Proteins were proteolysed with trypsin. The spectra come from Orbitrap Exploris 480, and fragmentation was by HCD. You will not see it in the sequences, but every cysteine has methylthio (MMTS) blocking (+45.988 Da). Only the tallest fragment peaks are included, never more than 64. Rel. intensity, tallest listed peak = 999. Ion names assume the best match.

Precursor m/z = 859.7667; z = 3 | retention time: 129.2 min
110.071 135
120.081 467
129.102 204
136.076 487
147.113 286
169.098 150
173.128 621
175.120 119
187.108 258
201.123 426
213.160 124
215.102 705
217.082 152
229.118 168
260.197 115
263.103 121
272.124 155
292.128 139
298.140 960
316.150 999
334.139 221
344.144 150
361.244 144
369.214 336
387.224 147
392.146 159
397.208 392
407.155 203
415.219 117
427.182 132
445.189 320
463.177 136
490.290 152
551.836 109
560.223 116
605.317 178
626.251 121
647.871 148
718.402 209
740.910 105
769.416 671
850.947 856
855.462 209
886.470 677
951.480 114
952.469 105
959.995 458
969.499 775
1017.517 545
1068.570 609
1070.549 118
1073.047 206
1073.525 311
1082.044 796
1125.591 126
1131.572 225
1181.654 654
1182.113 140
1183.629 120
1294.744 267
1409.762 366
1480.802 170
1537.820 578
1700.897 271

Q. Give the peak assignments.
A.
| m/z | ion |
|---|---|
| 316.150 | b3 |
| 298.140 | b3-H2O |
| 850.947 | y15 2+ |
| 1082.044 | y19 2+ |
| 969.499 | y8 |
| 215.102 | b2 |
| 886.470 | y16 2+ |
| 769.416 | y14 2+ |
| 1181.654 | y10 |
| 173.128 | int(TV-CO) |
| 1068.570 | y9 |
| 1537.820 | y14 |
| 1017.517 | y18 2+ |
| 136.076 | imm(Y) |
| 120.081 | imm(F) |
| 959.995 | y17 2+ |
| 201.123 | int(TV) |
| 397.208 | b4-H2O |
| 1409.762 | y12 |
| 1073.525 | y19-NH3 2+ |
| 147.113 | y1 |
| 1700.897 | y15 |
| 1294.744 | y11 |
| 187.108 | a2 |
| 1131.572 | y20 2+ |
| 334.139 | int(DFA) |
| 718.402 | y6 |
| 855.462 | y7 |
| 1073.047 | y19-H2O 2+ |
| 129.102 | y1-H2O |
| 407.155 | int(YGAD) |
| 605.317 | y5 |
| 1480.802 | y13 |
| 229.118 | int(VE) |
| 392.146 | int(EDF) |
| 490.290 | y4 |
| 217.082 | int(DT) |
| 344.144 | int(VED) |
| 647.871 | y11 2+ |
| 387.224 | a4 |
| 361.244 | y3 |
| 1182.113 | y21 2+ |
| 292.128 | int(AYG) |
| 110.071 | imm(H) |
| 213.160 | int(LV) |
| 263.103 | int(DF) |
| 415.219 | b4 |
| 260.197 | y2 |
| 951.480 | y8-H2O |
| 740.910 | y13 2+ |
| 952.469 | y8-NH3 |

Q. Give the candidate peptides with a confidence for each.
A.
1. VDTVEDFAYGADILVNHLDETLK	0.99